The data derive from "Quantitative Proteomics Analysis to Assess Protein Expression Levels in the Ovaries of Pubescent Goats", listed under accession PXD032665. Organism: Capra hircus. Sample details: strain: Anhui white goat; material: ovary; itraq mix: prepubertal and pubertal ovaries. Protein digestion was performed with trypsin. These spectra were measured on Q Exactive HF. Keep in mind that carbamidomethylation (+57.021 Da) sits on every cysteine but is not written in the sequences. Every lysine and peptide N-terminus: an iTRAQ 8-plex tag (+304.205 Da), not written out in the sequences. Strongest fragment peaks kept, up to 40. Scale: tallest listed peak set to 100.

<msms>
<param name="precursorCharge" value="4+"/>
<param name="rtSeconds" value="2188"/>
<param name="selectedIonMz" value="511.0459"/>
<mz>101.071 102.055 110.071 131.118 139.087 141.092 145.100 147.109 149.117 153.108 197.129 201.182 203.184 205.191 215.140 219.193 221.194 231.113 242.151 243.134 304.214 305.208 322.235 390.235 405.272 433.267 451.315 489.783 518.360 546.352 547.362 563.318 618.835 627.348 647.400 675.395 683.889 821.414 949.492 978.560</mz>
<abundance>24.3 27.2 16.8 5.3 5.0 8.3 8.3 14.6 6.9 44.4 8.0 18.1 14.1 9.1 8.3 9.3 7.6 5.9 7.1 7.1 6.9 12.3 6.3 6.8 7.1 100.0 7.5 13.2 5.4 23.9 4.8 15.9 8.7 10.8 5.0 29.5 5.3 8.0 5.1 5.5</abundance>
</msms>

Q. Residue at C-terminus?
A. K = lysine.

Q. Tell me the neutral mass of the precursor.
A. With 1.00728 as the proton mass, (m/z − 1.00728) × 4 = 2040.154 Da.

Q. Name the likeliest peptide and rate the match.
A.
1) QIEIQFAQGDRK: firm

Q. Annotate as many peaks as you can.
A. [(101.071, "imm(Q)"), (102.055, "imm(E)"), (215.140, "internal-IE-CO"), (242.151, "internal-IQ"), (243.134, "internal-IE"), (304.214, "y2++"), (390.235, "y4++"), (405.272, "a1"), (433.267, "b1"), (451.315, "y1"), (489.783, "y6++"), (518.360, "a2"), (546.352, "b2"), (563.318, "y7++"), (618.835, "y8-NH3++"), (627.348, "y8++"), (647.400, "a3"), (675.395, "b3"), (683.889, "y9++"), (978.560, "y6")]